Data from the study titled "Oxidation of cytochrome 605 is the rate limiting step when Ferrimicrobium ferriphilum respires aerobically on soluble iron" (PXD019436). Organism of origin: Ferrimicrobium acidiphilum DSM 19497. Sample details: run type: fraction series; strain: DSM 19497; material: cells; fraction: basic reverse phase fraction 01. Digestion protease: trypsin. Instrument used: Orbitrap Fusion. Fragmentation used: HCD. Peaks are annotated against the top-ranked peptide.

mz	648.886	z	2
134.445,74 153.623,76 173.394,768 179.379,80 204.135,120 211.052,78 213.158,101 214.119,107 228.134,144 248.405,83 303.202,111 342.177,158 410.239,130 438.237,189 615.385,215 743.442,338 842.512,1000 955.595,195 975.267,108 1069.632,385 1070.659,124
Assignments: 204.14 y2+ +GK | 303.20 y3+ +V | 615.39 y7+ | 743.44 y8+ +Q | 842.51 y9+ +V | 955.60 y10+ +I | 1069.63 y11+ +N | 228.13 b3+ +GAV | 342.18 b4+ +N | 438.24 b5-NH3+ | 213.16 internal IV | 214.12 internal VN
Peptide call: GAVNIVQAAGLVGK - 0.99
Intensity explained: 67%; Bond coverage: 7 of 13; Protein: Large ribosomal subunit protein uL4 (rplD, A0A0D8FWT1); Position in protein: 138-151; Stretches of unproven order: G1-V3, A8-L11, G13-K14